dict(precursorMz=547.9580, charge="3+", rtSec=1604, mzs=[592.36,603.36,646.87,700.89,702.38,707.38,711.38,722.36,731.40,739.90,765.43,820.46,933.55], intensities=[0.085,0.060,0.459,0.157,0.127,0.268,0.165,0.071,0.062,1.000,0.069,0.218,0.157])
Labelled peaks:
592.36,y5
603.36,y11++
646.87,y12++
702.38,y13-H2O++
707.38,y6
711.38,y13++
731.40,y14-NH3++
739.90,y14++
820.46,y7
933.55,y8
Top candidate: YGESGSKLIDMSVKK (secure, 99%)
PTMs: none | Molecular formula: C71H120N18O24S | Precursor error: +4.8 ppm | Matched intensity: 90% | Species: Arabidopsis thaliana | Neutral mass: 1640.852 Da | Residues the ladder does not order: G5-K7, M11-K15

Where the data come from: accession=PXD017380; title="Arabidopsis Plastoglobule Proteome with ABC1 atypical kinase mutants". This one is from Arabidopsis thaliana. Proteolytic enzyme: trypsin. The experiment used Q Exactive as its mass spectrometer.